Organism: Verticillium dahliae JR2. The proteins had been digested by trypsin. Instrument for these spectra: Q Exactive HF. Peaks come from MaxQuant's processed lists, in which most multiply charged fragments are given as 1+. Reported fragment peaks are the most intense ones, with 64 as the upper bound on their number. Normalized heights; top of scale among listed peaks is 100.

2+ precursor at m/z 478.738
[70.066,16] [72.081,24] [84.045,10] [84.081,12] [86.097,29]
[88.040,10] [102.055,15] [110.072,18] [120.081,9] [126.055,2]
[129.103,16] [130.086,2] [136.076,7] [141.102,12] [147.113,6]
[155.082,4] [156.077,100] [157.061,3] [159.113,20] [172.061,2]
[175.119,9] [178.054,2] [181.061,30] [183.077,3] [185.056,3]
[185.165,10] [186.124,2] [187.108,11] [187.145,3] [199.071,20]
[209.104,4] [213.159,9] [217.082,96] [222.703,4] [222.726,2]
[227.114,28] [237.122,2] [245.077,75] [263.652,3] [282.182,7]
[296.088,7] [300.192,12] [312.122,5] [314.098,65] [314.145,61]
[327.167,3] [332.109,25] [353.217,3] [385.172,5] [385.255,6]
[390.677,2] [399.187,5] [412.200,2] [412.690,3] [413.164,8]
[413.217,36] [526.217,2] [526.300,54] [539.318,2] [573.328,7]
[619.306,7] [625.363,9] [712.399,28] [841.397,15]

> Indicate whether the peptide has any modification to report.
None to report.

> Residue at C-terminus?
Histidine (H).

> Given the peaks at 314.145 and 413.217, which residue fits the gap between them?
Observed difference: 99.072. Matching residue: valine (V). Residue mass: 99.068.

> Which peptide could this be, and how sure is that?
DESVLVSAH, 0.99

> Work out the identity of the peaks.
y1 156.077 | a2 217.082 | b2 245.077 | b3-H2O 314.098 | y3 314.145 | y5 526.300 | y4 413.217 | immonium L/I 86.097 | y2 227.114 | y7 712.399 | b3 332.109 | immonium V 72.081 | int(SV-CO) 159.113 | immonium H 110.072 | immonium E 102.055 | int(SVL) 300.192 | int(SV) 187.108 | immonium E-H2O 84.045 | int(VL-CO) 185.165 | a1 88.040 | int(VL) 213.159 | y6 625.363 | b4-H2O 413.164 | int(SVL-H2O) 282.182 | y2-H2O 209.104 | y5^2 263.652

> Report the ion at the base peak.
The peak at m/z 156.077 is the ion y1, which here means the last residue (H), charge 1+.

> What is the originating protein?
ATP-dependent RNA helicase DOB1 (BJF96_g3877, A0AA44WN79), residues 184 to 192; the same sequence is also encoded elsewhere (other genes: 1).

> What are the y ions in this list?
y1, y2, y3, y4, y5, y6 and y7.